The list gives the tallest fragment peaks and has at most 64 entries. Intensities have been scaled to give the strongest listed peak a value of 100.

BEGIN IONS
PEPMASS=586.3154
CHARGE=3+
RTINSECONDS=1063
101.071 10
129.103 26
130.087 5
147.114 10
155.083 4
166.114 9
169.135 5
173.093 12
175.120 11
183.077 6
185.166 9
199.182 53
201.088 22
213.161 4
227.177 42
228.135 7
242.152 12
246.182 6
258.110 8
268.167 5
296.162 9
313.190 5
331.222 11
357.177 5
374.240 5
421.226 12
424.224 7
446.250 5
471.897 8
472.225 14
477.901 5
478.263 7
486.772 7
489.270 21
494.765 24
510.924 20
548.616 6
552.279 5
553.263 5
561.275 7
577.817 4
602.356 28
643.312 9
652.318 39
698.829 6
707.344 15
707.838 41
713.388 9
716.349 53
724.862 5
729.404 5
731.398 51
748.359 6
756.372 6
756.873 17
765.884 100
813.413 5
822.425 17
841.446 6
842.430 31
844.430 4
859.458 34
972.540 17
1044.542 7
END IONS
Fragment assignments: 175.120 y1, 331.222 y2, 166.114 y2(2+), 446.250 y3, 561.275 y4, 494.765 y8(2+), 552.279 y9(2+), 652.318 y11(2+), 716.349 y12(2+), 477.901 y12(3+), 765.884 y13(2+), 510.924 y13(3+), 822.425 y14(2+), 548.616 y14(3+), 227.177 b2, 643.312 y11-H2O(2+), 707.344 y12-H2O(2+), 707.838 y12-NH3(2+), 756.873 y13-H2O(2+), 813.413 y14-H2O(2+), 199.182 a2, 185.166 LV-CO internal, 213.161 LV internal, 228.135 VQ internal, 258.110 QE internal, 357.177 VQE internal, 101.071 Imm-Q
Putative peptide: LLVQEADKIADDDRR
P(correct): 99%
Alternative assignments: nothing close
Modifications: none; Formula: C73H125N23O27; Calculated mass: 1755.9115 Da; Mass error: +7.3 ppm; Explained intensity: 56%; Bond coverage: 10 of 14; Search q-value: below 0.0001; Taxon: Acididesulfobacillus acetoxydans; Measured neutral mass: 1755.924 Da; Residues the ladder does not order: E5-A6, K8-D11
Probably mixed in: EALQEIDQVK (2+, m/z 586.81): 147.114 y1, 201.088 b2, 246.182 y2, 374.240 y3, 489.270 y4, 602.356 y5, 731.398 y6, 859.458 y7, 972.540 y8

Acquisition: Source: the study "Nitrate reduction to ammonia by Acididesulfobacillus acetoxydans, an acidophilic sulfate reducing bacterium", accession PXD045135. organism=Acididesulfobacillus acetoxydans. Recorded for this sample: strain: DSM 29876; material: cells; medium: anoxic basal medium with glycerol and yeast extract; time: mid-exponential phase; treatment: sulfate as electron acceptor (20 mM sulfate). The protease here was trypsin. Setup: Orbitrap Exploris 480, HCD.